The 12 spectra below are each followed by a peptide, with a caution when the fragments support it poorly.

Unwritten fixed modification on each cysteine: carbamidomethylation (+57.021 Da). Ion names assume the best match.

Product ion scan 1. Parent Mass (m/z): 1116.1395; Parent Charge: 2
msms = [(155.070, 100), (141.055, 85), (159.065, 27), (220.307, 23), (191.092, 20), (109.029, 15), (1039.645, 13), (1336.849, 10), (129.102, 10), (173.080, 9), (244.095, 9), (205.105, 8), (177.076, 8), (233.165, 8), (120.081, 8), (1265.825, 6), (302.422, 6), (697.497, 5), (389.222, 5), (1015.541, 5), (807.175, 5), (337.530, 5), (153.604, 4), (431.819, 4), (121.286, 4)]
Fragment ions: y6 (697.497), y9 (1039.645), y11 (1265.825), y12 (1336.849), b3 (389.222), y1-18 (129.102), a2 (233.165), immonium F (120.081)
Sequences that fit:
* LFQDYDLALLEVNPLVIKK (0.90)

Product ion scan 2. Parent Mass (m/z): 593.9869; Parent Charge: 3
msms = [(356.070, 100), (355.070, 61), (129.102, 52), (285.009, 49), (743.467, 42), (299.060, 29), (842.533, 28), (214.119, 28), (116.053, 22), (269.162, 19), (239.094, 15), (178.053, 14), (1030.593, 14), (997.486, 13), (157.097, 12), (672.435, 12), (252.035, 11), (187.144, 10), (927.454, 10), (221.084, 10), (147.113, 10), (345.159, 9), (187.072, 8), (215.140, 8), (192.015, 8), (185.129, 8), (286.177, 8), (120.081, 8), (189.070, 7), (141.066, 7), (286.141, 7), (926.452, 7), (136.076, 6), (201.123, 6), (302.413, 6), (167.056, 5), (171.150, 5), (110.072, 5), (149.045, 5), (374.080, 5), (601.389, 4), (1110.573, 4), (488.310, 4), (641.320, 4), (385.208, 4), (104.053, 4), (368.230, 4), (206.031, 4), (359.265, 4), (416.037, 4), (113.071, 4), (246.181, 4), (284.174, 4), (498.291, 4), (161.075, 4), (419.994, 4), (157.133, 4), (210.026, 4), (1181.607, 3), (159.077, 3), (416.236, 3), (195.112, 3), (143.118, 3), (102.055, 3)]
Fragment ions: y1 (147.113), y2 (284.174), y5 (641.320), y8 (926.452), y9 (997.486), y10 (1110.573), y11 (1181.607), b2 (187.072), b3 (286.141), b4 (385.208), y1-18 (129.102), a2 (159.077), immonium E (102.055), immonium H (110.072)
Sequences that fit:
* ADVVTLALAGDIDELHK (0.90)

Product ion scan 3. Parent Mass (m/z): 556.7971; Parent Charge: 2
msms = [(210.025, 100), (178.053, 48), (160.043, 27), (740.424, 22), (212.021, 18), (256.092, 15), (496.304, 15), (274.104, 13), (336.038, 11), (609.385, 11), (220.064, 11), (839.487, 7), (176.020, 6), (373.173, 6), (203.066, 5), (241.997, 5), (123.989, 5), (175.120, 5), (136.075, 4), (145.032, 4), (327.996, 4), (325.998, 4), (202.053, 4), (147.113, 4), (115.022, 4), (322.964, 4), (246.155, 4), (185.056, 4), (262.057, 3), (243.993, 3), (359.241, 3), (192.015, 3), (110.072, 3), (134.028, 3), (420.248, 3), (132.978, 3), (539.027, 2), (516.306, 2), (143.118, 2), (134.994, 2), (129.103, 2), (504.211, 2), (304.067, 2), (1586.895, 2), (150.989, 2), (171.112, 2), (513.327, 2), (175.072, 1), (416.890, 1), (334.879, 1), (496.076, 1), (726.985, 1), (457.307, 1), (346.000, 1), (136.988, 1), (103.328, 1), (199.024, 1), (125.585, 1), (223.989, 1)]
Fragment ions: y1 (175.120), y2 (246.155), y3 (359.241), y4 (496.304), y5 (609.385), y6 (740.424), y7 (839.487), y7^2+ (420.248), b2 (203.066), b3 (274.104), b4 (373.173), b5 (504.211), b2-18 (185.056), b3-18 (256.092), a2 (175.072), immonium H (110.072)
Sequences that fit:
* DSAVMLHLAR (0.99)

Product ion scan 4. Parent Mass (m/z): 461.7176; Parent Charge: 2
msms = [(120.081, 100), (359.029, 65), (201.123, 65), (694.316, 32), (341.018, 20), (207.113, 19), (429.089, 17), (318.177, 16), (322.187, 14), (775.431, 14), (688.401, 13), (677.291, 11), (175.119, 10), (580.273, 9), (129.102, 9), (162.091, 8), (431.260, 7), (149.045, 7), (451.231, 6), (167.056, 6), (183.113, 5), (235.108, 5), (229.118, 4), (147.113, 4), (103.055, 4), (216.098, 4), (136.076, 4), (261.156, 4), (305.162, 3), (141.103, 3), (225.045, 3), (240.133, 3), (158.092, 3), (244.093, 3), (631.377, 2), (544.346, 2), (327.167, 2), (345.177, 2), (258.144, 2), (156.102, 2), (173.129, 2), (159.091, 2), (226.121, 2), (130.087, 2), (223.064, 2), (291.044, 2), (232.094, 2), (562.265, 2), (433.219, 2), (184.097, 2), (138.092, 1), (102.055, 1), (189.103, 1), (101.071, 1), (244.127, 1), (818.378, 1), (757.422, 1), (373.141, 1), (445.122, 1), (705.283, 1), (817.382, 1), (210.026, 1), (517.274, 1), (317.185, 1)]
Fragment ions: y1 (175.119), y2 (322.187), y3 (451.231), y4 (580.273), y5 (694.316), b2 (229.118), y1-17 (158.092), y2-17 (305.162), y3-18 (433.219), y4-18 (562.265), y5-17 (677.291), a2 (201.123), internal NE-28 (216.098), internal NE (244.093), immonium E (102.055), immonium F (120.081)
Sequences that fit:
* DLNEEFR (0.90)

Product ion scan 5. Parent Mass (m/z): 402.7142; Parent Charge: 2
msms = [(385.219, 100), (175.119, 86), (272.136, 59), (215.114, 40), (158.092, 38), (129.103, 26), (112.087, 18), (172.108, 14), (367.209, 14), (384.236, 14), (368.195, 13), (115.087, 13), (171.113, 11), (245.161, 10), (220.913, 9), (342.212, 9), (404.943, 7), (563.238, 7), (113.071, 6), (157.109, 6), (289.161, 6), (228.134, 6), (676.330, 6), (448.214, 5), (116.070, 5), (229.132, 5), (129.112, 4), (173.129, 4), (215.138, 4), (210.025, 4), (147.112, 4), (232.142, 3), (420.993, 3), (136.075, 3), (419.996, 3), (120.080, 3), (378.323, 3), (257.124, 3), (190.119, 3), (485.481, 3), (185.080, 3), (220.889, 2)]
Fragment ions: none
Sequences that fit: unidentified

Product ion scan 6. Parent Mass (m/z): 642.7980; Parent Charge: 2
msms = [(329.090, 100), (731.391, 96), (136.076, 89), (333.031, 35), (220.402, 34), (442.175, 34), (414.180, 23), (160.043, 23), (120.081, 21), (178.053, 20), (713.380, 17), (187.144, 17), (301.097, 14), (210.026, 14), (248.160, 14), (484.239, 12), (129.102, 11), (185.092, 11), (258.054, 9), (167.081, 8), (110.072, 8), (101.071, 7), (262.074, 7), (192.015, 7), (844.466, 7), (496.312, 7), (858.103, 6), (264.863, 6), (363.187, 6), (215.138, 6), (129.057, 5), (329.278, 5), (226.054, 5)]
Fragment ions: none
Sequences that fit: no confident match

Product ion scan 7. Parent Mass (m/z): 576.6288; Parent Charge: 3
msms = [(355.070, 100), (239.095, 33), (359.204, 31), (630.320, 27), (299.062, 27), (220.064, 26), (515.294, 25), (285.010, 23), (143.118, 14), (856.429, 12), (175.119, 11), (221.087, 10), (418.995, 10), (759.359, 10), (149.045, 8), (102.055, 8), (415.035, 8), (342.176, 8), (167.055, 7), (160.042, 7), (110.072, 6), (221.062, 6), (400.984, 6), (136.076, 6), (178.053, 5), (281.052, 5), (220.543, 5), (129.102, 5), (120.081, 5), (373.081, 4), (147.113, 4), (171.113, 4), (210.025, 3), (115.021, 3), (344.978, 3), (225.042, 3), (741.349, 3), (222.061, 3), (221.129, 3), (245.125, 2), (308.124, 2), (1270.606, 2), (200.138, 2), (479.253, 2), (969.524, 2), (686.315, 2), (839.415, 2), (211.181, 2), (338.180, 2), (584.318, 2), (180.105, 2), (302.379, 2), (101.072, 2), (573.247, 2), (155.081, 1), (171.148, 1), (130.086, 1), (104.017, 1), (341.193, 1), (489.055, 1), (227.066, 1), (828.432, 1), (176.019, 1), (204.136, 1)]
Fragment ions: none
Sequences that fit: no reliable match

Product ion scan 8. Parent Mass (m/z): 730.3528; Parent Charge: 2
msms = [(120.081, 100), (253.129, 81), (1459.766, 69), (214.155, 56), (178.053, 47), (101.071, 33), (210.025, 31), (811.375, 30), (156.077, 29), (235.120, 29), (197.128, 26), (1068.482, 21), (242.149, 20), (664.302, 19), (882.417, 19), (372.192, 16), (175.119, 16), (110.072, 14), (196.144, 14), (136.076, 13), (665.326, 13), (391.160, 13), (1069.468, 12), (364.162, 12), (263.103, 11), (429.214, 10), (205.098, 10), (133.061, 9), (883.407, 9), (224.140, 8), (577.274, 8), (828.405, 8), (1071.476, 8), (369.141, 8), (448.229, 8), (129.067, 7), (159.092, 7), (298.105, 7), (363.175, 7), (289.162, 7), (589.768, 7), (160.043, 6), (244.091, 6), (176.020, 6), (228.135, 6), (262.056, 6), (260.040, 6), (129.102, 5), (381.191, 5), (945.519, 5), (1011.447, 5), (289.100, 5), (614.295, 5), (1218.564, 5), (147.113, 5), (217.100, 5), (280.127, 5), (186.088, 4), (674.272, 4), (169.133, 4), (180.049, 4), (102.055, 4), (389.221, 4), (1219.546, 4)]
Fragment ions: none
Sequences that fit: none found

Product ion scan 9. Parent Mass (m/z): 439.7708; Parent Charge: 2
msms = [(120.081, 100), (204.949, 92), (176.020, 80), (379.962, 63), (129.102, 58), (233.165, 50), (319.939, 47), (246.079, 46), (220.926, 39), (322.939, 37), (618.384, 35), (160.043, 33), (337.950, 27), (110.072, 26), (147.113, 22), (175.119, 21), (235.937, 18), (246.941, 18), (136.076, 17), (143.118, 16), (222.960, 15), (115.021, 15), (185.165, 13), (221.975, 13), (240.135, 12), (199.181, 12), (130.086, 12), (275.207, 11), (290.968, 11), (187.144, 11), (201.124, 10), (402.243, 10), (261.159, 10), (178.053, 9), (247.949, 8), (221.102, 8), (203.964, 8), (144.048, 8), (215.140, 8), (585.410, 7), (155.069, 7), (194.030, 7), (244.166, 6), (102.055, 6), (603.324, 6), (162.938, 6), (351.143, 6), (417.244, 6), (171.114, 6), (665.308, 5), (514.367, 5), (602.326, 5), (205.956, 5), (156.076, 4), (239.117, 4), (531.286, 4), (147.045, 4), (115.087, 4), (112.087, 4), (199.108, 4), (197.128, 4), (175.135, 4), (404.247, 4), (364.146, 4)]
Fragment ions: none
Sequences that fit: no peptide assigned

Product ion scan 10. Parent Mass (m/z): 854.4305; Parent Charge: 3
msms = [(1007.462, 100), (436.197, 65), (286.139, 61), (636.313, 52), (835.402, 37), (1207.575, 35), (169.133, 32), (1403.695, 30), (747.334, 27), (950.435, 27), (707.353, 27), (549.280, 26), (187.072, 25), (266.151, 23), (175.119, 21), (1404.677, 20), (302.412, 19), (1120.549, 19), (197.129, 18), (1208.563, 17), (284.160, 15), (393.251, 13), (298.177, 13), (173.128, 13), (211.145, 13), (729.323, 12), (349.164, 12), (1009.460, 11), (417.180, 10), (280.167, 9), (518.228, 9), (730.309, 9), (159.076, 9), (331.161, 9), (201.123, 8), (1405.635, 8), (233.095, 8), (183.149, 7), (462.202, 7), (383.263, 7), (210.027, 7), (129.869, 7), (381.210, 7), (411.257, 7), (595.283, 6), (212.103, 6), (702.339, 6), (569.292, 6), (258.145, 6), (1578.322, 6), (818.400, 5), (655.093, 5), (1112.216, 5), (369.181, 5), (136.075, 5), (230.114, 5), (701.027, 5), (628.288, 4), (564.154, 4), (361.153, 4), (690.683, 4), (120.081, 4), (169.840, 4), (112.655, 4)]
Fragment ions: none
Sequences that fit: no confident match

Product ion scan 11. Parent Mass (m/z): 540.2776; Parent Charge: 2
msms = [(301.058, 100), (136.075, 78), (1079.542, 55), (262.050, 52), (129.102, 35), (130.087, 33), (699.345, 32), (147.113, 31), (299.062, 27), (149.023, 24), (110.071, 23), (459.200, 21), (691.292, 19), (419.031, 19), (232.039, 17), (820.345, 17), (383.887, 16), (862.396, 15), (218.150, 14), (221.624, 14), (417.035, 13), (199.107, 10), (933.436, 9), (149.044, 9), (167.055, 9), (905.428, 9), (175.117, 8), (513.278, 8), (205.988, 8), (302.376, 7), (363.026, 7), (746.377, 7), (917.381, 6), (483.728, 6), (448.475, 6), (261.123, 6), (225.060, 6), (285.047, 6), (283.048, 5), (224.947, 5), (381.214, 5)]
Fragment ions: y1 (147.113), y2 (218.150), y3 (381.214), b4 (513.278), b6 (699.345), b7 (862.396), b8 (933.436), y1-18 (129.102), y1-17 (130.087), y8-18 (905.428), prec (1079.542), immonium Y (136.075)
Sequences that fit:
* RIQDGEYAK (0.70)

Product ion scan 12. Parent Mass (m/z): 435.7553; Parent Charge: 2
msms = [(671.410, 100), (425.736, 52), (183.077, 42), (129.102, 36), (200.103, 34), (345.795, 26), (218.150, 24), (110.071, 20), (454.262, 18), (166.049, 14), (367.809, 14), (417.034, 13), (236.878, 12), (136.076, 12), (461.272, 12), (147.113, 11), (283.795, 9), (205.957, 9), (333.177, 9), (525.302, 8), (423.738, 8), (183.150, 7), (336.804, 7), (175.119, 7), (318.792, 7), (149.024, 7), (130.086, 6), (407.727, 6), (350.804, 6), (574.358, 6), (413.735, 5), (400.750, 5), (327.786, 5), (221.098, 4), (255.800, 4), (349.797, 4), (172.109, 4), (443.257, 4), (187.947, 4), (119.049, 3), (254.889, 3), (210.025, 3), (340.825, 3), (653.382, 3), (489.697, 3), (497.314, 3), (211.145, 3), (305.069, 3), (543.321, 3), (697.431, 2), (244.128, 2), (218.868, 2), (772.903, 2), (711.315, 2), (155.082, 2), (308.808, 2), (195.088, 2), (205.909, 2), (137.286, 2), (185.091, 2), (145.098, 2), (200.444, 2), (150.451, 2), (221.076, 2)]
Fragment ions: y1 (147.113), y2 (218.150), y3 (333.177), y4 (461.272), y5 (574.358), y6 (671.410), b2 (200.103), y1-18 (129.102), y1-17 (130.086), y4-18 (443.257), b2-17 (183.077), a2 (172.109), internal PIKDA (525.302)
Sequences that fit:
* AQPIKDAK (0.95)

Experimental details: Protein cleavage by trypsin. Spectra were acquired on Orbitrap Fusion. These are deconvoluted peaks, so an ion of higher charge, the precursor included, can appear at its 1+ m/z.